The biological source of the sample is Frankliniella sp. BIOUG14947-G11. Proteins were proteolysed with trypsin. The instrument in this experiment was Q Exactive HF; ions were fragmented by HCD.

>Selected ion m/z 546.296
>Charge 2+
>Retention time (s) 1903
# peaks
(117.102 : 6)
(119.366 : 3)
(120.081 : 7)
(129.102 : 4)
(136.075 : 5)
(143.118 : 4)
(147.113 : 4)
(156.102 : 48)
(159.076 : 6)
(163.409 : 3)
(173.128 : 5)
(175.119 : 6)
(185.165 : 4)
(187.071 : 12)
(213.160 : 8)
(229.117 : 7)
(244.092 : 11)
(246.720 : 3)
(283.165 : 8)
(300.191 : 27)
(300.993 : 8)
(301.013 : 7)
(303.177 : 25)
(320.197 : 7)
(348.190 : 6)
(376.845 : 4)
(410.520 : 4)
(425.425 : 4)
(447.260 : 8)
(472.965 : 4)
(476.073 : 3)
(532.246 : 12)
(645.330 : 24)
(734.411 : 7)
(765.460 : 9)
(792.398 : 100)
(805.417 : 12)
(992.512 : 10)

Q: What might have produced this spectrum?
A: VK[Lactyl]FINDQR
Match probability: 90%

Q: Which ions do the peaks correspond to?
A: 120.081 = imm(F), 175.119 = y1, 244.092 = internal-DQ, 283.165 = b2-NH3, 300.191 = b2, 303.177 = y2, 320.197 = internal-K[Lactyl]F-CO, 348.190 = internal-K[Lactyl]F, 447.260 = b3, 532.246 = y4, 645.330 = y5, 792.398 = y6, 992.512 = y7

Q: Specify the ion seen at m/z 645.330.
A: Identity of m/z 645.330: y5 - the last 5 residues (INDQR), charge 1+.

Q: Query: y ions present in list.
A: y1, y2, y4, y5, y6 and y7.

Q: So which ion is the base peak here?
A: It is y6 at m/z 792.398: the last 6 residues (FINDQR), charge 1+.